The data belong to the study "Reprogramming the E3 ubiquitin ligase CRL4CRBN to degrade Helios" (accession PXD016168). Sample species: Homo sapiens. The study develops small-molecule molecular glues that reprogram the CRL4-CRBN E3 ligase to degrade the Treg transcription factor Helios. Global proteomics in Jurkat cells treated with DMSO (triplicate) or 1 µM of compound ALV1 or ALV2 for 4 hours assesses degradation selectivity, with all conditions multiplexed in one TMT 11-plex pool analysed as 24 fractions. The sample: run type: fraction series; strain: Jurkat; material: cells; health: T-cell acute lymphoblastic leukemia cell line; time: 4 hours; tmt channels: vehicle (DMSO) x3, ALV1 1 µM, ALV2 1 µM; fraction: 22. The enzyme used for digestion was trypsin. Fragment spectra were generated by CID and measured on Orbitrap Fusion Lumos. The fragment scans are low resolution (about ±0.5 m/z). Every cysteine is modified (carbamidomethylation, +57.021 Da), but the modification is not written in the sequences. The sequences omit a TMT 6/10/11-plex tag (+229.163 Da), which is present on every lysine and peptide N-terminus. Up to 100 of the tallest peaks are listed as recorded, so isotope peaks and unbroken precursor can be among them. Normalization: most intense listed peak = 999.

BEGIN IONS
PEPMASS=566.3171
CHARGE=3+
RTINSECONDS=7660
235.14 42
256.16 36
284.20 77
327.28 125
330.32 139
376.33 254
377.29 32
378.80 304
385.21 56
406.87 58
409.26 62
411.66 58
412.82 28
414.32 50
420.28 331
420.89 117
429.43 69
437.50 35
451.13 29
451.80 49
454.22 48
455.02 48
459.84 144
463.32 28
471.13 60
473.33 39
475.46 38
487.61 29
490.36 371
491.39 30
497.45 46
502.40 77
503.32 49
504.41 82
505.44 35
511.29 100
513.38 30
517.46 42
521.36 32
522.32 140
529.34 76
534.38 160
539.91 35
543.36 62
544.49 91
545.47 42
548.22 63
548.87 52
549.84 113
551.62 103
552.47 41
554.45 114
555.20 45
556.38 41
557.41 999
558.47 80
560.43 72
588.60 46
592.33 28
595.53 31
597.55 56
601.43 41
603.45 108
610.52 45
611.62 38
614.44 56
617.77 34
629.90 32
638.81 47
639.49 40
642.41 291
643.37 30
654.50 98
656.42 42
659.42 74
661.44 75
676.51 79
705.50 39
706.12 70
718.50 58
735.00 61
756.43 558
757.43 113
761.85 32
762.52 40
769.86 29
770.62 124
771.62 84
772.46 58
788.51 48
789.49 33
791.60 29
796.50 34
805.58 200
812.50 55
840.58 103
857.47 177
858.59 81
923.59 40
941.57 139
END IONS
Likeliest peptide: LVDPWTPHLYAR (very high, 99%)
Mods: only the fixed ones; Calculated mass: 1695.9300 Da; Error: -0.3 ppm; Share of listed intensity explained: 43%; Neutral mass: 1695.929 Da; Order not fixed by the main ion series: L1-D3, Y10-R12
Peak labels: 330.32 -> y5 2+; 378.80 -> y6 2+; 409.26 -> y3; 414.32 -> a2; 420.28 -> y7-H2O 2+; 504.41 -> y4-H2O; 505.44 -> y4-H2O isotope; 522.32 -> y4; 557.41 -> b3; 558.47 -> b3 isotope; 642.41 -> y5-NH3; 643.37 -> y5-NH3 isotope; 654.50 -> b4; 659.42 -> y5; 756.43 -> y6; 757.43 -> y6 isotope; 840.58 -> b5; 857.47 -> y7; 858.59 -> y7 isotope; 941.57 -> b6